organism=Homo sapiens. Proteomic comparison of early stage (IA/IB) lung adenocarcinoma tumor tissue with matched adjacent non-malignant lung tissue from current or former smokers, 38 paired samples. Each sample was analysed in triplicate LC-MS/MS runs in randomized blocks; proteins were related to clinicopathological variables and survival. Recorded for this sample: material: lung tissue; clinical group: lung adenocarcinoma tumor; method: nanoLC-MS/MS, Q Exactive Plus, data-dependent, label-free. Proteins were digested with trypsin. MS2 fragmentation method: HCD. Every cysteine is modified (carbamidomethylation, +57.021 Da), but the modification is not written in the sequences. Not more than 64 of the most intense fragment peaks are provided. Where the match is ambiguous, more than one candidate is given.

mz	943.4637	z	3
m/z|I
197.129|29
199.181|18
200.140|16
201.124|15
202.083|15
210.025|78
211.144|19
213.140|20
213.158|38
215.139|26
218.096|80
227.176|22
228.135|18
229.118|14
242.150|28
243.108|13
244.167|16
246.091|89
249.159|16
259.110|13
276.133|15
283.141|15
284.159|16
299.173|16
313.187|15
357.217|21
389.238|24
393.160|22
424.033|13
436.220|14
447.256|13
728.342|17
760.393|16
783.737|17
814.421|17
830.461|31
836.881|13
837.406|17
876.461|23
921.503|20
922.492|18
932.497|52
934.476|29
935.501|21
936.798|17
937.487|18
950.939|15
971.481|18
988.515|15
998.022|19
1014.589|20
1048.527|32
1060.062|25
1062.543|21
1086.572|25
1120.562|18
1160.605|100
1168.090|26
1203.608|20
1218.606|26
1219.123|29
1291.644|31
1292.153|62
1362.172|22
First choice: NMFDPVMEIGDQWHLAIQEAILEK selected as M+1, very likely, 90%
Modifications: none
Formula: C127H195N31O38S2
Theoretical neutral mass: 2826.3721 Da
Explained intensity: 35%
Cleavages seen: 8 of 23
Protein's organism: Homo sapiens
Precursor neutral mass: 2827.369 Da (M+1 peak)
Stretches of unproven order: N1-M2, P5-V6, M7-E8, I9-L15, A16-I17, Q18-I21, L22-K24
Ion assignments: a(2) (218.096), b(2) (246.091), AIQ internal (313.187), y(3) (389.238), b(3) (393.160), y(7) (830.461), y(16)++ (932.497), y(17)-NH3++ (988.515), y(9) (1014.589), y(18)++ (1062.543), y(20)++ (1160.605), y(22)++ (1291.644), y(22)++ 13C (1292.153)